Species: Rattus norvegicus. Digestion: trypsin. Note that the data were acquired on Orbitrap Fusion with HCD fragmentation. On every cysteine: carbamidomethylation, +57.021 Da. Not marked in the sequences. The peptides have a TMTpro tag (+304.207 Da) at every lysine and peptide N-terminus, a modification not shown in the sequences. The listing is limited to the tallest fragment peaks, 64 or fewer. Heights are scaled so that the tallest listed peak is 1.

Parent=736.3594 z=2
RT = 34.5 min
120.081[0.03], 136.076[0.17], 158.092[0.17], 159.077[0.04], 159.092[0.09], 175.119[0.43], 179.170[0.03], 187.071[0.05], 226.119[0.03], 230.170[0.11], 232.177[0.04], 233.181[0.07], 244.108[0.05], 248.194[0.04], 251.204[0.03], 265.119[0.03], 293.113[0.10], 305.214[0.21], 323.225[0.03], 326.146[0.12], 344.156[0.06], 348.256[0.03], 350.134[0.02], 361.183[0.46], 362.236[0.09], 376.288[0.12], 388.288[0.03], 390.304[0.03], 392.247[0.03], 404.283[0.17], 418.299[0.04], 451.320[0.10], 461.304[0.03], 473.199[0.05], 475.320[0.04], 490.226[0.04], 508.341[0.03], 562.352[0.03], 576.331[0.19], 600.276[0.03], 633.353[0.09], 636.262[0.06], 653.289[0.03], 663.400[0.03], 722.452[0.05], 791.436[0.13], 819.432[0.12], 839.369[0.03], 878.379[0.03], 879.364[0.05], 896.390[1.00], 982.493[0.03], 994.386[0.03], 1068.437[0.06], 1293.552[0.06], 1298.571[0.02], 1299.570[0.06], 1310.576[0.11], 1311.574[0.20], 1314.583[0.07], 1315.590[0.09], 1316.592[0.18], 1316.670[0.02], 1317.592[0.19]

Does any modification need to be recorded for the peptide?
No, none.

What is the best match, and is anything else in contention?
VGDGWYEGER
Assignment confidence: 0.99

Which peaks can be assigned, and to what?
- 136.08: imm. Y
- 158.09: y1-NH3
- 159.08: internal EG-CO
- 159.09: imm. W
- 175.12: y1
- 187.07: internal EG
- 244.11: internal GW
- 265.12: internal YE-CO
- 293.11: internal YE
- 305.21: tag ion
- 344.16: y3-NH3
- 350.13: internal YEG
- 361.18: y3
- 376.29: a1
- 404.28: b1
- 461.30: b2
- 473.20: y4-NH3
- 490.23: y4
- 576.33: b3
- 633.35: b4
- 636.26: y5-NH3
- 653.29: y5
- 791.44: a5
- 819.43: b5
- 839.37: y6
- 878.38: y7-H2O
- 879.36: y7-NH3
- 896.39: y7
- 982.49: b6
- 994.39: y8-NH3
- 1068.44: y9

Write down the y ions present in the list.
y1, y3, y4, y5, y6, y7 and y9.

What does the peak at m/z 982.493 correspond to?
The m/z 982.493 peak is b6, meaning the first 6 residues (VGDGWY), charge 1+.